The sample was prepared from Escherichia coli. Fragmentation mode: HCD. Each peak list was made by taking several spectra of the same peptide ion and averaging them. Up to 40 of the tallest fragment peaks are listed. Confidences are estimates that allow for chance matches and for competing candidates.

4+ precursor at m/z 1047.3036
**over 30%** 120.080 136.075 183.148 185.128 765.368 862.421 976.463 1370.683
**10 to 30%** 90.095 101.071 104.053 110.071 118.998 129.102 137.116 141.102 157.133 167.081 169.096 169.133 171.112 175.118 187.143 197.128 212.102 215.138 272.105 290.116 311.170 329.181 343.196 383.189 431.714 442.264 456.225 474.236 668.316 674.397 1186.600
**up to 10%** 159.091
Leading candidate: ALMSAVPIPDPDLEKNKTIQLLEGELPSPINPPSGCVFR (toss-up, 60%); anything else (toss-up, 40%)
Peak identities:
ion	m/z
imm Q	101.071
imm M	104.053
imm F	120.080
a2	157.133
int VP-CO	169.133
int AV	171.112
y1	175.118
b2	185.128
int TI-CO	187.143
int VP	197.128
int NP	212.102
int TI	215.138
int MSA-H2O	272.105
int MSA	290.116
int TIQ	343.196
y7²⁺	383.189
y8²⁺	431.714
b5-H2O	456.225
b5	474.236
y6	668.316
y7	765.368
y8	862.421
y9	976.463
y11	1186.600
y13	1370.683